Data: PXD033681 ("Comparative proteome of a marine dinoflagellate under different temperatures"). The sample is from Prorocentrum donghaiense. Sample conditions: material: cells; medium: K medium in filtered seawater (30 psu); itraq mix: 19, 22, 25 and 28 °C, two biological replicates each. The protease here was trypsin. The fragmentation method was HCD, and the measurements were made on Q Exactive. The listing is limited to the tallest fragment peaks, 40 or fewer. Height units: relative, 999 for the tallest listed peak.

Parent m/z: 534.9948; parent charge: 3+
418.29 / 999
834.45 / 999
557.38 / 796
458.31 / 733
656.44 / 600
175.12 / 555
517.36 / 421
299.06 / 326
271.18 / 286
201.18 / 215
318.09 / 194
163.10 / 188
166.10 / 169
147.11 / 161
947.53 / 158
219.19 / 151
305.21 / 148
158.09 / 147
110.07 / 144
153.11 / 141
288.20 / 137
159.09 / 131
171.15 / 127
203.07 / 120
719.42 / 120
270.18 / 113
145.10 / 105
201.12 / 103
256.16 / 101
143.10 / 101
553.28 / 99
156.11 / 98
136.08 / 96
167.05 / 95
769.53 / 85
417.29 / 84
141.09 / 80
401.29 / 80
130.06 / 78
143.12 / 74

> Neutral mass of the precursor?
In daltons, 1601.963, from (m/z − 1.00728) × 3.

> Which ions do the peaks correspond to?
175.12 → y1
288.20 → y2
401.29 → y3
458.31 → y4
557.38 → y5
656.44 → y6
769.53 → y7
418.29 → b1
517.36 → b2
719.42 → b4
834.45 → b5
947.53 → b6
158.09 → y1-NH3
271.18 → y2-NH3
203.07 → internal SD
256.16 → internal VVG
270.18 → internal VGI
318.09 → internal SDD
305.21 → intact tag

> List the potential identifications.
[+304.2054]-LVSDDIVVGIIR
Certainty: very strong, 99%
Other contenders: none close

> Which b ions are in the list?
b1, b2, b4, b5 and b6.

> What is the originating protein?
Adenylate kinase active site lid domain-containing protein (PCOR1329_LOCUS32190, A0ABN9SSH6, Prorocentrum cordatum), residues 172 to 183.